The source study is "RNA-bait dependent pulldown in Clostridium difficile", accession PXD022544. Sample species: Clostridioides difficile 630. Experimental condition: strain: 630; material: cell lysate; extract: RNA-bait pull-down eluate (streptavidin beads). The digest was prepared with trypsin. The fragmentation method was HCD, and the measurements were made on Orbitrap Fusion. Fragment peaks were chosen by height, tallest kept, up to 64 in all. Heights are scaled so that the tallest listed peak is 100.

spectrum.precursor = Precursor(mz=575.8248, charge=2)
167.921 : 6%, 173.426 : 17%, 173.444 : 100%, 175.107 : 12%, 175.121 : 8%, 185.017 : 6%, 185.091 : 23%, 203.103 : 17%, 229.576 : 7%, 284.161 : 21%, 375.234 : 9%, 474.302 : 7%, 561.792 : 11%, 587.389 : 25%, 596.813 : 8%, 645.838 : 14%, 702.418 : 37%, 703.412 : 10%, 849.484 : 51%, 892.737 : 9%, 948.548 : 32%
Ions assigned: 175.121 -> y1+ | 375.234 -> y3+ | 474.302 -> y4+ | 587.389 -> y5+ | 702.418 -> y6+ | 849.484 -> y7+ | 948.548 -> y8+ | 203.103 -> b2+ | 185.091 -> b2-H2O+ | 284.161 -> b3-H2O+ | 175.107 -> a2+
Sequence: TTVFDIVLSR (near certain)
Theoretical neutral mass: 1149.6394 Da | Backbone bonds with an ion: 7 of 9 | Protein match: Molybdopterin molybdenumtransferase (CD630_20690, Q188D6) | Protein positions: 293-302 | Species: Clostridioides difficile | Measured neutral mass: 1149.635 Da | Stretches of unproven order: L8-S9